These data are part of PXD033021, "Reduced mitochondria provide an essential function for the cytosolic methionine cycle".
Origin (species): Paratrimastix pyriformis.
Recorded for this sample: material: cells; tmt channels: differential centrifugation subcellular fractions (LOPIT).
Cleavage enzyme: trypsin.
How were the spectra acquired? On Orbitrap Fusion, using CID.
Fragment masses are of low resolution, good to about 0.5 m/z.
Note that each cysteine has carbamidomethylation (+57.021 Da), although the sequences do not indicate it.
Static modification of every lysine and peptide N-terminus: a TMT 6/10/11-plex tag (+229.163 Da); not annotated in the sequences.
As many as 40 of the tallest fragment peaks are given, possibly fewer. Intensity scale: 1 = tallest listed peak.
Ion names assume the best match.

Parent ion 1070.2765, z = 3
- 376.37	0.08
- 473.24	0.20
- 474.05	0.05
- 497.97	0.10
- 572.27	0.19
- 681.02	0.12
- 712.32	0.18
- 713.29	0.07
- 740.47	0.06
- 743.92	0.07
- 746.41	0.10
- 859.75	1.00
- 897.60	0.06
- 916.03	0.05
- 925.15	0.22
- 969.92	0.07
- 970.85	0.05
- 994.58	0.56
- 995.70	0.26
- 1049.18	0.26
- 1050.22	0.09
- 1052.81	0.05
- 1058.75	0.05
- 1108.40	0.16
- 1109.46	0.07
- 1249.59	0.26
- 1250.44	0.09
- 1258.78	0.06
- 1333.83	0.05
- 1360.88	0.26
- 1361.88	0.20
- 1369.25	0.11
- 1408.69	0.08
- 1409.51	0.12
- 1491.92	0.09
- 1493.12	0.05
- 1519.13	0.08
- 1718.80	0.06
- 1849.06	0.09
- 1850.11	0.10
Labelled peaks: y1 (376.37), y2 or b3 (473.24), y8(2+) (497.97), b4 (572.27), y12(2+) (681.02), y5 (712.32), y5 isotope (713.29), b6 (740.47), b14-H2O(2+) (743.92), y13(2+) (746.41), b16(2+) (859.75), y7 (897.60), b17-H2O(2+) (916.03), b17(2+) (925.15), y8 (994.58), b21(2+) (1108.40), b24(2+) (1249.59), y12 (1360.88), y12 isotope (1361.88), y13 (1491.92), b17 (1849.06), b17 isotope (1850.11)
Putative peptide: TAAVPAPDPVALTANVMPVVAPNAPAAPK
Probability correct: 90%
PTMs: only the fixed ones; Elemental formula: C140[13C]8H244N34[15N]2O40S; Intensity explained: 72%; Bond coverage: 8 of 28; Protein match: Ribosomal biogenesis regulatory protein (PAPYR_5147, A0ABQ8UJU4); Position in protein: 192-220; Species: Paratrimastix pyriformis